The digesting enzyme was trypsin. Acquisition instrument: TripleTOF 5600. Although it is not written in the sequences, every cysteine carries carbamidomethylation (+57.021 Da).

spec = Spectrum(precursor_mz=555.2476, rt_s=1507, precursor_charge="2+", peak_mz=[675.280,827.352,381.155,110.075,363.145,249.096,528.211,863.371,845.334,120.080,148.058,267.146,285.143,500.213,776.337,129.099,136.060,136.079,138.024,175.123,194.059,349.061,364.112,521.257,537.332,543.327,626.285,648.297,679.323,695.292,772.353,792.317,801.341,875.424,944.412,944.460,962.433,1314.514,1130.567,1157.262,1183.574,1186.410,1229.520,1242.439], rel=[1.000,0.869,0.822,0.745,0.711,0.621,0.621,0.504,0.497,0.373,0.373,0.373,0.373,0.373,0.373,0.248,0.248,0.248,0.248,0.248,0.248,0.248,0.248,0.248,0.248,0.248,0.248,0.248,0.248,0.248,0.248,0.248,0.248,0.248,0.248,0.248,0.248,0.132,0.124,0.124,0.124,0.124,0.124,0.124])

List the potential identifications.
1. DQHFFTSVE (almost certain)

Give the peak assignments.
148.058 is y(1), 381.155 is b(3), 528.211 is b(4), 675.280 is b(5), 776.337 is b(6), 863.371 is b(7), 962.433 is b(8), 363.145 is b(3)-H2O, 944.412 is b(8)-H2O, 120.080 is immonium F

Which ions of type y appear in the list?
y1.

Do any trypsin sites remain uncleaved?
None.

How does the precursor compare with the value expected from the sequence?
The theoretical m/z is 555.2485, which gives an error of -1.7 ppm.